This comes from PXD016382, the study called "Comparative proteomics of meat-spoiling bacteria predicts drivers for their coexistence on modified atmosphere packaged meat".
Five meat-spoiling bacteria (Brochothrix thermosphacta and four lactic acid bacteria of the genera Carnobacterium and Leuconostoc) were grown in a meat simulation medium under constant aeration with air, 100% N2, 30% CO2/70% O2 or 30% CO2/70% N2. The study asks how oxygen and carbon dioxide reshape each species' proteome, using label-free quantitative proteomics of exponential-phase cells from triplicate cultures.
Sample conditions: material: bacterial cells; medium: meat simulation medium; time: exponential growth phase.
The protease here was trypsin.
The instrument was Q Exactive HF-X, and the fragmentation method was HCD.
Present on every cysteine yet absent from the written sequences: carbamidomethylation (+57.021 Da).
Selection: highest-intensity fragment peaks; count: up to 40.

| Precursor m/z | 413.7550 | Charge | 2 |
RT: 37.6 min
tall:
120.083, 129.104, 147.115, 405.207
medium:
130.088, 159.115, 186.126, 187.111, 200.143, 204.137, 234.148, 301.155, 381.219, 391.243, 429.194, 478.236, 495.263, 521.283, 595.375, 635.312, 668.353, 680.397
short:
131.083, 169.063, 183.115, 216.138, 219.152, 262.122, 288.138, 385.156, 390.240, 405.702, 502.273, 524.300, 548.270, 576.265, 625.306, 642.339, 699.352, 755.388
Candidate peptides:
1. VGRPNVGK - very weak
Ions assigned: a2 129.104, y1 147.115, y1-NH3 130.088, y2-NH3 187.111, y2 204.137, b7 680.397, b5 524.300